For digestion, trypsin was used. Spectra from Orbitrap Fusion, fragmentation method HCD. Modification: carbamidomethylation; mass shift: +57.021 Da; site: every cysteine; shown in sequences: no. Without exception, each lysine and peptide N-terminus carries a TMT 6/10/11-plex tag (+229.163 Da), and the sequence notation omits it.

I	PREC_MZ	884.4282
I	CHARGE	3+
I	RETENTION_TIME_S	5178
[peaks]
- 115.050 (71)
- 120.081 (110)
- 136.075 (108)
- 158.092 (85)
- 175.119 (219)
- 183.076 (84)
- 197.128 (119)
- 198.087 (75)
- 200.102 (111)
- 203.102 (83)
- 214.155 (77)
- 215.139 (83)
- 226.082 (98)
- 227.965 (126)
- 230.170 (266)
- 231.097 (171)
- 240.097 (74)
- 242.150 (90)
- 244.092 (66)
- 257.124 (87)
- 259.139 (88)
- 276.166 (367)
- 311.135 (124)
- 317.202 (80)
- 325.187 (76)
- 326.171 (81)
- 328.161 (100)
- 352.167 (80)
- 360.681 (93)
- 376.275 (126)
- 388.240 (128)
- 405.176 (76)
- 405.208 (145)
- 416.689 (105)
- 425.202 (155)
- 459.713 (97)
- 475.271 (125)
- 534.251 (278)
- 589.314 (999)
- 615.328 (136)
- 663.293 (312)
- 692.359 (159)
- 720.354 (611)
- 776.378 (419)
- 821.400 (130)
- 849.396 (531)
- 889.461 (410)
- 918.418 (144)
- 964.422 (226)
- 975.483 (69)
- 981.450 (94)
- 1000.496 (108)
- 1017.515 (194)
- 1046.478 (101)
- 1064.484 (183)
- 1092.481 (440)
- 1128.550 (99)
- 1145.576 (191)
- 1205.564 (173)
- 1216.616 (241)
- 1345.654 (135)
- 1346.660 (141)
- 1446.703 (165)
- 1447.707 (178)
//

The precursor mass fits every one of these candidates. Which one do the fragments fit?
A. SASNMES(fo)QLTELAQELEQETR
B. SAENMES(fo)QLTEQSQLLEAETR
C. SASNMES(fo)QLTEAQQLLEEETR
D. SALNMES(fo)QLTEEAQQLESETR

Answer: C
Matched b and y fragment ions: 15 for A, 5 for B, 21 for C and 5 for D.

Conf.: 85%
Peaks accounted for: 175.119: y1 +R, 276.166: y2 +T, 405.208: y3 +E, 534.251: y4 +E, 663.293: y5 +E, 776.378: y6 +L, 889.461: y7 +L, 1017.515: y8 +Q, 1145.576: y9 +Q, 1216.616: y10 +A, 1345.654: y11 +E, 1446.703: y12 +T, 317.202: b1 +S, 388.240: b2 +A, 475.271: b3 +S, 589.314: b4 +N, 720.354: b5 +M, 849.396: b6 +E, 964.422: b7 +S(fo), 1092.481: b8 +Q, 1205.564: b9 +L, 158.092: y1-NH3, 259.139: y2-NH3, 1000.496: y8-NH3, 1128.550: y9-NH3, 692.359: a5, 821.400: a6, 1064.484: a8, 197.128: internal LT-H2O, 200.102: internal AQ, 203.102: internal TE-CO, 214.155: internal QL-CO, 215.139: internal LT, 226.082: internal S(fo)Q-H2O, 231.097: internal TE, 242.150: internal QL, 244.092: internal S(fo)Q, 257.124: internal QQ, 328.161: internal AQQ, 230.170: tag ion, 1346.660: y11 M+1, 1447.707: y12 M+1